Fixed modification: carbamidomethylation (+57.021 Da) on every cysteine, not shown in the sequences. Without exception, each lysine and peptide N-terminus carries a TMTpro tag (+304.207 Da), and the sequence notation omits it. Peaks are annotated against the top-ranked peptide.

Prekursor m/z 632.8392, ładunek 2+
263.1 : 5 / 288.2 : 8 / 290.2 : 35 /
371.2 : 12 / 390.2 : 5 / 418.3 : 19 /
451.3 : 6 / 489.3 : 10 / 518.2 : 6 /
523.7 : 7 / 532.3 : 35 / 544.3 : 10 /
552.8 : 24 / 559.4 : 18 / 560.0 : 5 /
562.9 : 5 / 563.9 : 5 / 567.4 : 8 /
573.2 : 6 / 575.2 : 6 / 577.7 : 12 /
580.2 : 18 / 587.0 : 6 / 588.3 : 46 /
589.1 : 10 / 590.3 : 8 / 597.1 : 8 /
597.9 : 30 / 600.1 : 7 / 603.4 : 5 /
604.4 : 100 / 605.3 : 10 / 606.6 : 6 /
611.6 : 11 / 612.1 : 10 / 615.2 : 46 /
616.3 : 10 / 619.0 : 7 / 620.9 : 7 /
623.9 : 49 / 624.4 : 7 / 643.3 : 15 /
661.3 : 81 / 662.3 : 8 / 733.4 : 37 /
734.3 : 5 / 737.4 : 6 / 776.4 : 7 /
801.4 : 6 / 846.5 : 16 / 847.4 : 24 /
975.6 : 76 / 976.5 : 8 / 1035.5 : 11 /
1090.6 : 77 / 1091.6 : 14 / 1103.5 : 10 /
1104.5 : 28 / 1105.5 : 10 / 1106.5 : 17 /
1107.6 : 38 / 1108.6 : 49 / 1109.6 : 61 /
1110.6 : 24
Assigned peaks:
- 290.2: y2
- 418.3: b1
- 489.3: b2
- 532.3: y4
- 604.4: b3
- 605.3: b3 13C
- 623.9: p-H2O++
- 643.3: y5-H2O
- 661.3: y5
- 662.3: y5 13C
- 733.4: b4
- 734.3: b4 13C
- 776.4: y6
- 846.5: b5
- 847.4: y7
- 975.6: b6
- 976.5: b6 13C
- 1090.6: b7
- 1091.6: b7 13C
Possible peptides:
* LADELEDR, probability 0.99
Modifications: only the fixed ones; Calculated mass: 1263.6631 Da; Mass error: +0.6 ppm; Bond coverage: 7 of 7; Source protein: Phosphoglucosamine mutase (glmM, A0A291QEC1); Protein's organism: Streptomyces formicae

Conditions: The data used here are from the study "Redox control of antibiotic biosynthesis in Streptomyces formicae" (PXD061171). The sample derives from Streptomyces formicae. Proteins were proteolysed with trypsin. Data were collected with CID fragmentation on Orbitrap Eclipse. Fragment tolerance: 0.5 m/z.